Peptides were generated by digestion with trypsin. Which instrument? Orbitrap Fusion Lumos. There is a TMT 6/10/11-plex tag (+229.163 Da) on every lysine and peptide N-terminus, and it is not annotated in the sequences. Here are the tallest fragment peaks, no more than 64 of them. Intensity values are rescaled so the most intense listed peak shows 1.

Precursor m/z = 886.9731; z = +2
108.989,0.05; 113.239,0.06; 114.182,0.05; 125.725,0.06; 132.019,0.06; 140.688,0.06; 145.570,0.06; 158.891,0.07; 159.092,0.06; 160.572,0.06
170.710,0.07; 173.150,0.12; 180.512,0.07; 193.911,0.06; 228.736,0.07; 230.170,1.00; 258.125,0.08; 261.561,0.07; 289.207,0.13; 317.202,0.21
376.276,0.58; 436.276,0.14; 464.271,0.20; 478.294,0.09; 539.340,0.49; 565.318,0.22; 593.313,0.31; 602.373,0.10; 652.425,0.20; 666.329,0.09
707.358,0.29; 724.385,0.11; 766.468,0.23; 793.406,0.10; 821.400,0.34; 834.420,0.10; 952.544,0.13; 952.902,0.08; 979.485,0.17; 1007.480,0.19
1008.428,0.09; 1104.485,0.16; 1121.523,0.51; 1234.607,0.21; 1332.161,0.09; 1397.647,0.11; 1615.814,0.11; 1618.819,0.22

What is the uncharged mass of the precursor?
1771.932 Da. Working: subtract the proton mass 1.00728 from the m/z, then multiply by 2.

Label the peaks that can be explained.
y1 +K at 376.276, y2 +Y at 539.340, y3 +I at 652.425, y4 +N at 766.468, y5 +W at 952.544, b1 +S at 317.202, b2 +F at 464.271, b3 +E at 593.313, b4 +N at 707.358, b5 +N at 821.400, b6 +W at 1007.480, b7 +N at 1121.523, b8 +I at 1234.607, a1 at 289.207, a2 at 436.276, a3 at 565.318, a5 at 793.406, a6 at 979.485, imm(W) at 159.092, whole tag at 230.170

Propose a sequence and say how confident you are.
1. SFENNWNIYK (confidence 0.99)

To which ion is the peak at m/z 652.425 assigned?
m/z 652.425 is labelled y3, which refers to the last 3 residues (IYK), charge 1+.

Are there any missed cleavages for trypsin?
No missed cleavages.

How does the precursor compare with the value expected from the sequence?
We calculate m/z 886.9722, so the error is +1.0 ppm.